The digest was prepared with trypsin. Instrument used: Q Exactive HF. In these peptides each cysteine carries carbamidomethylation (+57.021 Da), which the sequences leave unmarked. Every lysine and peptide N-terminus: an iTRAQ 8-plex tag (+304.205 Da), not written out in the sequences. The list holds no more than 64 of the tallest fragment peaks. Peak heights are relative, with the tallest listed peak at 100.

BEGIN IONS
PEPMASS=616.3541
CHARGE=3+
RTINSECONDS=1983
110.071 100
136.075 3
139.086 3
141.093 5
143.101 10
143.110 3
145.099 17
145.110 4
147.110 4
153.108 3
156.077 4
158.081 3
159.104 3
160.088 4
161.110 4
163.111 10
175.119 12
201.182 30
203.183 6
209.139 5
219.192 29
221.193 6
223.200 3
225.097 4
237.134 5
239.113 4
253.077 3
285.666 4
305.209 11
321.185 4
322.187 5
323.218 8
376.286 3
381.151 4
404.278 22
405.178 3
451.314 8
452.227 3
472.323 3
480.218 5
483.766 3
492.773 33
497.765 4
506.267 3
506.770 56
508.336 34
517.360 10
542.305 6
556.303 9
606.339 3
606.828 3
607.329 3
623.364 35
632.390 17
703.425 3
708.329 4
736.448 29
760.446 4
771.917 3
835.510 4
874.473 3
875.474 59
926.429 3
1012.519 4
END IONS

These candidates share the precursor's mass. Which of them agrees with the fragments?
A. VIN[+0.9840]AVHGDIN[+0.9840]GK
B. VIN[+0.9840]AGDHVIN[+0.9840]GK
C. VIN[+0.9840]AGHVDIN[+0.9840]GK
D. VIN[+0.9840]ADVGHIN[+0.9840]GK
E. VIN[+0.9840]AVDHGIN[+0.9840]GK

B (VIN[+0.9840]AGDHVIN[+0.9840]GK).

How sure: 99%
Peaks accounted for: 451.314 y1 | 508.336 y2 | 623.364 y3 | 736.448 y4 | 835.510 y5 | 404.278 b1 | 517.360 b2 | 632.390 b3 | 703.425 b4 | 760.446 b5 | 875.474 b6 | 1012.519 b7 | 506.770 b7²⁺ | 556.303 b8²⁺ | 606.339 y3-NH3 | 497.765 b7-H2O²⁺ | 376.286 a1 | 209.139 int(HV-CO) | 237.134 int(HV) | 381.151 int(AGDH) | 110.071 Imm-H | 305.209 whole tag